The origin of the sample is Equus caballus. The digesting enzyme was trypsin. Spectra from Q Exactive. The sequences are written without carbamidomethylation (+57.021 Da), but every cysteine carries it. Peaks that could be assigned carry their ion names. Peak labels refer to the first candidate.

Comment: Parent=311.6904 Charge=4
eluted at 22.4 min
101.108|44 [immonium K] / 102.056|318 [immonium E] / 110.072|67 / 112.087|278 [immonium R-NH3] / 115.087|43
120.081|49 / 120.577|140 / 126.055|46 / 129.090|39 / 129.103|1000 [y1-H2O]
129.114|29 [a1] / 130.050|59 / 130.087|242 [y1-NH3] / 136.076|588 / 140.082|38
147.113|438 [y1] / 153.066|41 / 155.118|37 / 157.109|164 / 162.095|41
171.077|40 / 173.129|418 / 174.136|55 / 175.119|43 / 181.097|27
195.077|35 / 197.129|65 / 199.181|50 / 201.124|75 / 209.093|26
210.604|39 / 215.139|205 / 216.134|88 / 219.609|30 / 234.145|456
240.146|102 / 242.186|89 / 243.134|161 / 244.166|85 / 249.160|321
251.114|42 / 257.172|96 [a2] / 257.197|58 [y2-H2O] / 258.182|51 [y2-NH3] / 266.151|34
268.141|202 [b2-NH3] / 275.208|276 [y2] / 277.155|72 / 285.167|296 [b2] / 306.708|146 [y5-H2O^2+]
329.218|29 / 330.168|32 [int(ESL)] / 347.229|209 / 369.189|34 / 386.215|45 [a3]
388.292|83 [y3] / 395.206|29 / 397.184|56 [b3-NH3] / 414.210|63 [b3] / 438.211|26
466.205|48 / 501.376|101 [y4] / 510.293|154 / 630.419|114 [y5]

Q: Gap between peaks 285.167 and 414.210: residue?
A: Observed difference: 129.043. Matching residue: glutamate (E). Residue mass: 129.043.

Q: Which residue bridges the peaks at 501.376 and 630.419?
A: A difference of 129.043 is observed; it matches glutamate (E), residue mass 129.043.

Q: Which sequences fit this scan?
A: RQESLELIKK, secure, 99%